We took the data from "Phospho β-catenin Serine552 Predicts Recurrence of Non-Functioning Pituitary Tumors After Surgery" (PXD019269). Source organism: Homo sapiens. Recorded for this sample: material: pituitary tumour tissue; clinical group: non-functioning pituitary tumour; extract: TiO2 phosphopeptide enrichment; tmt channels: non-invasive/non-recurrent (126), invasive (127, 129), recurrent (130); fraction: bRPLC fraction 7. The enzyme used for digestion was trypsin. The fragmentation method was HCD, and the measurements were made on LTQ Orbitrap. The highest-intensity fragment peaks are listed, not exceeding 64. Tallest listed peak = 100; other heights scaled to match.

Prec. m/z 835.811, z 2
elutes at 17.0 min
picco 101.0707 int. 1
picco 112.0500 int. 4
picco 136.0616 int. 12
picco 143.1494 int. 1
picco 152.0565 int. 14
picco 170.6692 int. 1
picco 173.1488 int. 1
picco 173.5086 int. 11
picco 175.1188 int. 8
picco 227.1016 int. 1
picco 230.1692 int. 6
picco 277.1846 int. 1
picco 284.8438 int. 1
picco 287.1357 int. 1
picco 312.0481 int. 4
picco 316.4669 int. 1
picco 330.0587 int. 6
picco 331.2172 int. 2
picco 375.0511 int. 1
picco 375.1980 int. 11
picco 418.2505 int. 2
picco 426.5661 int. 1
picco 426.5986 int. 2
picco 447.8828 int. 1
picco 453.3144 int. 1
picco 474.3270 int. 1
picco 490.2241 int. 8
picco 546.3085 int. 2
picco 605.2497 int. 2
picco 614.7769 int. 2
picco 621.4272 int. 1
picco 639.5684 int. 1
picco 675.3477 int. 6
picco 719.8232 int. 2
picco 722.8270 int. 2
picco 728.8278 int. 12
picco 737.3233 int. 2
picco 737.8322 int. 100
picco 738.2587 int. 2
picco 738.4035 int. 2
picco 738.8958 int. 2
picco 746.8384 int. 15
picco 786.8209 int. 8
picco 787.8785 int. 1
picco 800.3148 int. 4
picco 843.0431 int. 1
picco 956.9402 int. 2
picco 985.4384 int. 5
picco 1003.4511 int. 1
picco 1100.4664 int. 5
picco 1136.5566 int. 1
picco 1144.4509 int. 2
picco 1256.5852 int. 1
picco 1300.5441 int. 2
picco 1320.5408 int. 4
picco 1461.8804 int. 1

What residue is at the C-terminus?
Arginine, i.e. R.

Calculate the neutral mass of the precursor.
It is 1669.607 Da, since (m/z − 1.00728) × 2 gives that value.

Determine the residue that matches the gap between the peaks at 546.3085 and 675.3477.
Subtraction gives 129.0392, which matches the residue mass of glutamate (E) (129.0426).

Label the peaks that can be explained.
imm. Q = 101.0707, y1+ = 175.1188, intact tag = 230.1692, y2-NH3+ = 287.1357, b1+ = 331.2172, y3+ = 375.1980, b2+ = 418.2505, y4+ = 490.2241, b3+ = 546.3085, y5+ = 605.2497, b4+ = 675.3477, precursor-H3PO4++ = 786.8209

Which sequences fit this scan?
  (+229.16)-TSQEGS(+79.97)S(+79.97)DDAER [very high, 99%]

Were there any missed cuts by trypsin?
No missed sites.

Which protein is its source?
Transcriptional regulator ATRX (ATRX, P46100), residues 870 to 881.

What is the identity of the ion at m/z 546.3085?
m/z 546.3085 represents b3+, namely the first 3 residues (TSQ), charge 1+.